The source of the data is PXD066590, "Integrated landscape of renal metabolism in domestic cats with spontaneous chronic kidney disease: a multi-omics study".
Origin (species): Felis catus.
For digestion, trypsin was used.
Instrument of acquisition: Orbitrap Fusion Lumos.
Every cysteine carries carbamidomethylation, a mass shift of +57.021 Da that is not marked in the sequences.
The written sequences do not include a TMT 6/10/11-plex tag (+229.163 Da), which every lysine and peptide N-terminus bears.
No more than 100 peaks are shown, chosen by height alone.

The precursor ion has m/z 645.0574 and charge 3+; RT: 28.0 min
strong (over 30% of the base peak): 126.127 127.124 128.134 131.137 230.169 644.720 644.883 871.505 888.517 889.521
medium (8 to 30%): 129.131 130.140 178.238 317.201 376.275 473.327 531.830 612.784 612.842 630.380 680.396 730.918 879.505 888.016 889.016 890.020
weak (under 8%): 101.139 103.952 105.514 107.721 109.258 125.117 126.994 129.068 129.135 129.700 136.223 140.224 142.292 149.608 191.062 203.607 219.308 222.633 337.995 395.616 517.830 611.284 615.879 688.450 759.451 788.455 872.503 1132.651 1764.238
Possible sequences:
#1 SVSTTKPAETPK, probability 0.99
Calculated mass: 1932.1500 Da | Error: +0.2 ppm | Share of listed intensity explained: 45% | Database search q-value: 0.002 | Source protein: Myosin light chain kinase, smooth muscle (MYLK, A0ABI7XV90) | Location: 1117-1128 | Order taken from the database: S3-K6, P7-A8
Marked peaks:
  376.275 y1
  473.327 y2
  871.505 y6
  759.451 y10++
  317.201 b1
  531.830 b6++
  615.879 b8++
  680.396 b9++
  730.918 b10++
  230.169 tag ion
  126.127 reporter
  127.124 reporter
  128.134 reporter
  129.131 reporter
  129.135 reporter
  130.140 reporter
  131.137 reporter
  872.503 y6 M+1